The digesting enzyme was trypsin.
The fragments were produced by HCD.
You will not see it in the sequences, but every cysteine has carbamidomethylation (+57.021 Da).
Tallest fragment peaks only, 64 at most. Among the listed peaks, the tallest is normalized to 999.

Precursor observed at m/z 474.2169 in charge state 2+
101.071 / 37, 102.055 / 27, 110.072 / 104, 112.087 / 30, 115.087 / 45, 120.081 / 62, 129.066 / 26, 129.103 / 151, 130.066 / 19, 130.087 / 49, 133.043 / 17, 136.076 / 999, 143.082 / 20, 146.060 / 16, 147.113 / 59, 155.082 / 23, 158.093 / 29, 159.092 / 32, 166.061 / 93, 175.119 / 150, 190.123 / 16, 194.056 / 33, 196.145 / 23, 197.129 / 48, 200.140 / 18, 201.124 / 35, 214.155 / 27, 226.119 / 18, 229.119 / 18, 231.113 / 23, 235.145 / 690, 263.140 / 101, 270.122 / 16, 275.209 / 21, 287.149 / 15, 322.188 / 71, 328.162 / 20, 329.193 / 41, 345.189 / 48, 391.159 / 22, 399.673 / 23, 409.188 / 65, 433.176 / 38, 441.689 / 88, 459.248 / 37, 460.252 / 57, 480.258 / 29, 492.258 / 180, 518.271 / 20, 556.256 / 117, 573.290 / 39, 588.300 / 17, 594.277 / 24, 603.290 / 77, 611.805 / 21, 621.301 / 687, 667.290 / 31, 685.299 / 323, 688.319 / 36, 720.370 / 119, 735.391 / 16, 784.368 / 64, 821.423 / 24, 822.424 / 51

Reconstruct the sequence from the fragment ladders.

The 2+ precursor ion, m/z 474.2169, has neutral mass 946.419 Da.

Here is the y series, read from the C-terminus and starting from water plus a proton (19.018):
y1 175.119: +156.101 = R
y3 409.188: +234.069 = maybe M(+15.99) + S; order not shown
y4 556.256: +147.068 = F
y5 685.299: +129.043 = E
y6 784.368: +99.069 = V
Last y ion to MH+: 163.06 = Y

From these steps alone: YVEF<gap 234.069>R.

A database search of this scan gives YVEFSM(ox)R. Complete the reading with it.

234.069: SM(ox), 234.067 by calculation
The peptide's calculated mass is 946.422 Da.

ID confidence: 0.99
Annotated peaks:
m/z 102.055: immonium E
m/z 112.087: immonium R-NH3
m/z 120.081: immonium F
m/z 136.076: immonium Y
m/z 158.093: y1-NH3
m/z 175.119: y1
m/z 201.124: int VE-CO
m/z 229.119: int VE
m/z 235.145: a2
m/z 263.140: b2
m/z 345.189: y3-CH4SO
m/z 409.188: y3
m/z 492.258: y4-CH4SO
m/z 556.256: y4
m/z 621.301: y5-CH4SO
m/z 667.290: y5-H2O
m/z 685.299: y5
m/z 720.370: y6-CH4SO
m/z 784.368: y6